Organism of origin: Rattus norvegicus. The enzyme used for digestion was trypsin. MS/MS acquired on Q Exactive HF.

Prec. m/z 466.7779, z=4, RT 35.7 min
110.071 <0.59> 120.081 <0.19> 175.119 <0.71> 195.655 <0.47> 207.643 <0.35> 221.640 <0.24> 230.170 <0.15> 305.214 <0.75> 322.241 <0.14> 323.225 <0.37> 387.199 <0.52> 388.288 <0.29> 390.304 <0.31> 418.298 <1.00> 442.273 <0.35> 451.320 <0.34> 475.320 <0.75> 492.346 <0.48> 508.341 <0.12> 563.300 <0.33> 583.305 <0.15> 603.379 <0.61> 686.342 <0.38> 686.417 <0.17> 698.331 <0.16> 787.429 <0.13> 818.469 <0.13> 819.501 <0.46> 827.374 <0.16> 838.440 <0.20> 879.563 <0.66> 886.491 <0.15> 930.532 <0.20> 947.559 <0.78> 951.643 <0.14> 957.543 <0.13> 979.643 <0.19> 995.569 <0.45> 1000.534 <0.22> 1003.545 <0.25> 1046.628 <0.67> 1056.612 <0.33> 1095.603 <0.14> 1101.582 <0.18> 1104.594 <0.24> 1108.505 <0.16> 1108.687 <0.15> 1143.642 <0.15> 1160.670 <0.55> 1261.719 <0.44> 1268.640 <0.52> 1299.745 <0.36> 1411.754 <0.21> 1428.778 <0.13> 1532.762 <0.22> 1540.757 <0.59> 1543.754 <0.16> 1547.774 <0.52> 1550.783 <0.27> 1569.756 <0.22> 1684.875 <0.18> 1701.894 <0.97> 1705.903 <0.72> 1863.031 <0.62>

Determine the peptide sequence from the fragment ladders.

Precursor at m/z 466.7779 and 4+, hence neutral mass 1863.082 Da.

From the C-terminus, the y series, with water plus one proton (19.018) as its origin:
y1 175.119: +156.101 = R
y3 387.199: +212.080 = a gap, perhaps D + P
y4 819.501: +432.302 = K(+304.21)
y5 947.559: +128.058 = Q
y6 1046.628: +99.069 = V
y7 1160.670: +114.042 = N
y8 1261.719: +101.049 = T
From the end of the y ladder to the whole peptide (MH+): 602.37 = a stretch of undetermined residues

The b ladder begins at 1.007 (a proton) and is read from the N-terminus:
b1 418.298: +417.291 = L/I with the terminal +304.21
b2 475.320: +57.022 = G
b3 603.379: +128.059 = Q
b5 818.469: +215.090 = a gap, perhaps N + T, or Q + S

Combined: [TMTpro]-LGQTNVQK[TMTpro][212.080 Da]R. These steps give only the mass of each gap. Leu and Ile weigh the same, so both are written L.

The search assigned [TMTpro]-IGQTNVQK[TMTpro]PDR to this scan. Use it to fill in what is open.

PD accounts for the 212.080 gap (calc. 212.080).
Its calculated mass is 1863.082 Da, and the precursor gives 1863.082.

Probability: 0.99
Peak annotations: 418.298 b1+, 947.559 y5+, 475.320 b2+, 305.214 intact tag, 175.119 y1+, 1046.628 y6+, 603.379 b3+, 1160.670 y7+, 387.199 y3+, 819.501 y4+, 1261.719 y8+, 390.304 a1+, 930.532 y5-NH3+, 686.417 b4-H2O+, 1143.642 y7-NH3+, 818.469 b5+, 1428.778 y10-H2O+